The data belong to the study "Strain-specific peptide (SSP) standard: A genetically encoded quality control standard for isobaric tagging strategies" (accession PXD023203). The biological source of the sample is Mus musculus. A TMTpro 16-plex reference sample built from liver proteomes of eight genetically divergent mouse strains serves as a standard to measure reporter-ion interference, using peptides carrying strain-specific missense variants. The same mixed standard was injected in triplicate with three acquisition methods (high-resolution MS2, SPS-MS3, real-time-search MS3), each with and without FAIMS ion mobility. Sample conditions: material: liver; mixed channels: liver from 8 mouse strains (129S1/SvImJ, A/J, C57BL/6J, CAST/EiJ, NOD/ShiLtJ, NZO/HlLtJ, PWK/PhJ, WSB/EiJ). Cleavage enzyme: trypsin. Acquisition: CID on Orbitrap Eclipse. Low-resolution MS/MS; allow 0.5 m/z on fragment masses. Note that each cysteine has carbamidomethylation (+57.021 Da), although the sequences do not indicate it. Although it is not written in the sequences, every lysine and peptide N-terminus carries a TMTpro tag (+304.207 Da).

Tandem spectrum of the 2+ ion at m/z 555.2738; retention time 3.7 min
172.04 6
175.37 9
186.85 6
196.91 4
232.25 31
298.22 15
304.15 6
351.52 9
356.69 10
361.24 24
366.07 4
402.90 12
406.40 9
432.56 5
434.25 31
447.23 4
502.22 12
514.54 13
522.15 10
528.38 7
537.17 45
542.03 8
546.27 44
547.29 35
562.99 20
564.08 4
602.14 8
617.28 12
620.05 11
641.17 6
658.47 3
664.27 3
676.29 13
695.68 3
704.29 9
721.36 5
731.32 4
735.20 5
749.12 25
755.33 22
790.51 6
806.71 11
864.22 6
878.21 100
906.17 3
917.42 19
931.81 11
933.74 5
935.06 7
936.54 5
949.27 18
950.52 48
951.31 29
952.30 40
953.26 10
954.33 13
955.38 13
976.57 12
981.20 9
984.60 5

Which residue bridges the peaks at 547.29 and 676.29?
The residue matching the gap of 129.00 is glutamate (E), residue mass 129.04.

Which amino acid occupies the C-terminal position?
That is arginine (R).

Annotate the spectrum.
232.25 y2; 361.24 y3; 547.29 y5; 676.29 y6; 434.25 b1; 878.21 b5; 602.14 b3-H2O; 731.32 b4-H2O; 917.42 b6-H2O; 406.40 a1; 721.36 a4; 546.27 precursor-H2O++

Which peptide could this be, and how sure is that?
EEGEEGR
How sure: 95%

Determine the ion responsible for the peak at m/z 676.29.
At m/z 676.29 the ion is y6, which denotes the last 6 residues (EGEEGR), charge 1+.